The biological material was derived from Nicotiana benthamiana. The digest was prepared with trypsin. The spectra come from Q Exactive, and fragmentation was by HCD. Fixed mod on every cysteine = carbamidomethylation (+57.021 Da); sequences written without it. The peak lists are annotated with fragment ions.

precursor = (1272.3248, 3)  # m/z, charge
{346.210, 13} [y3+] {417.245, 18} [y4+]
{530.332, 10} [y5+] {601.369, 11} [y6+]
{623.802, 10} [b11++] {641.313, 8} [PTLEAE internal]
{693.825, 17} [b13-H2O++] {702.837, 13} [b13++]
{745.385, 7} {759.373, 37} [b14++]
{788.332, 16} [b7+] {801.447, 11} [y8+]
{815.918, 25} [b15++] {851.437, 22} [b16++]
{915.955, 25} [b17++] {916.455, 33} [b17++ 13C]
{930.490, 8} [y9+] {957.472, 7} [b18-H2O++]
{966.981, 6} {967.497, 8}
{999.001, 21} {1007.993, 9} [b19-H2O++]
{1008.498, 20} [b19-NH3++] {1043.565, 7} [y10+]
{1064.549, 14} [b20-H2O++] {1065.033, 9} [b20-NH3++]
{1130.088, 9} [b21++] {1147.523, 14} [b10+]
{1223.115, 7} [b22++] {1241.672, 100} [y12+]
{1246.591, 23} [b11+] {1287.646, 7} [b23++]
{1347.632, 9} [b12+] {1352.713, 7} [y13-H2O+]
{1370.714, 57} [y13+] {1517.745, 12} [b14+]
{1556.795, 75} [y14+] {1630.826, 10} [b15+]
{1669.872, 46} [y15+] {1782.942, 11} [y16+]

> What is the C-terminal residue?
The residue is lysine (K).

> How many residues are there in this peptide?
35 residues in total.

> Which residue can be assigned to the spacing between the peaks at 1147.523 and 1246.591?
Measured gap 99.068 versus residue mass 99.068: a match to valine (V).

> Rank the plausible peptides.
RPASNM(ox)DPYVVTGLLAETTILWEPTLEAEALAAQK (99%)

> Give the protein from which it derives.
Glutamine synthetase (LOC104223804, A0A1U7WG47, Nicotiana sylvestris), residues 393 to 427; number of other genes with the same peptide: 1.

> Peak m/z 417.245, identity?
Ion y4+ is the peak at m/z 417.245: the last 4 residues (AAQK), charge 1+.